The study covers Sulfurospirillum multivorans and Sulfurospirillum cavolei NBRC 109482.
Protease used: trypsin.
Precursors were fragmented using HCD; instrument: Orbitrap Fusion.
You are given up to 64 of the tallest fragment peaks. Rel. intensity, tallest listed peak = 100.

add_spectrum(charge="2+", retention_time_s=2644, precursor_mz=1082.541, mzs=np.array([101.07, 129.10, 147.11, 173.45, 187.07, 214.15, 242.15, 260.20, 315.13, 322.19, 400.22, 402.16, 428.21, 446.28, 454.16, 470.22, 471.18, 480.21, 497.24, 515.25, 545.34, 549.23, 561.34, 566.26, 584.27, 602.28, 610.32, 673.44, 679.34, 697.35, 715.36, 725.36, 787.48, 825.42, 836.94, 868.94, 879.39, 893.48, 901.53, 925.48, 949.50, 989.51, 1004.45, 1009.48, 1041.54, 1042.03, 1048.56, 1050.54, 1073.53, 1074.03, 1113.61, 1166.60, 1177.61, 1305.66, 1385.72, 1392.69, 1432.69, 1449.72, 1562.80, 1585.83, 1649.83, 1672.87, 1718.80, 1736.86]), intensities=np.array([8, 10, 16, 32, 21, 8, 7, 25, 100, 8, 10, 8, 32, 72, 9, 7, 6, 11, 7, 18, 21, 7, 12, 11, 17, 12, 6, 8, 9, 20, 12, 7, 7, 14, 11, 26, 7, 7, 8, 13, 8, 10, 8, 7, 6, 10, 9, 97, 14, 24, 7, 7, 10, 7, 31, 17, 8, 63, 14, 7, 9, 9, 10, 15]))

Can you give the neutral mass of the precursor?
2163.067 Da, which is the difference m/z − 1.00728 multiplied by 2.

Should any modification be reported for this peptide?
Yes. What should be reported: oxidation on M12.

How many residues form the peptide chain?
It has 19 residues.

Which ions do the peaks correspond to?
y1 +K (147.11) | y2 +L (260.20) | y3 +W (446.28) | y4 +V (545.34) | y5 +K (673.44) | y6 +N (787.48) | y7 +N (901.53) | y8 +M(+15.99) (1048.56) | y9 +E (1177.61) | y10 +Q (1305.66) | y11 +S (1392.69) | y12 +G (1449.72) | y12^2 (725.36) | y13 +I (1562.80) | y14 +S (1649.83) | y14^2 (825.42) | y15 +S (1736.86) | y15^2 (868.94) | y16^2 +I (925.48) | y17^2 +Q (989.51) | b2 +GE (187.07) | b3 +Q (315.13) | b4 +I (428.21) | b5 +S (515.25) | b6 +S (602.28) | b7 +I (715.36) | b16 (1718.80) | b18^2 +WL (1009.48) | y1-18 (129.10) | y9-64 (1113.61) | y12-64 (1385.72) | y12-17 (1432.69) | y14-64 (1585.83) | y15-64 (1672.87) | y15-64^2 (836.94) | y16-64^2 (893.48) | b5-18 (497.24) | b6-18 (584.27) | b7-18 (697.35) | a4 (400.22) | prec-64^2 (1050.54) | prec-18^2 (1073.53) | prec-17^2 (1074.03) | QI-28 internal (214.15) | QI internal (242.15) | GSQE internal (402.16) | immonium Q (101.07)

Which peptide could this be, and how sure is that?
* GEQISSIGSQEM(+15.99)NNKVWLK, 99%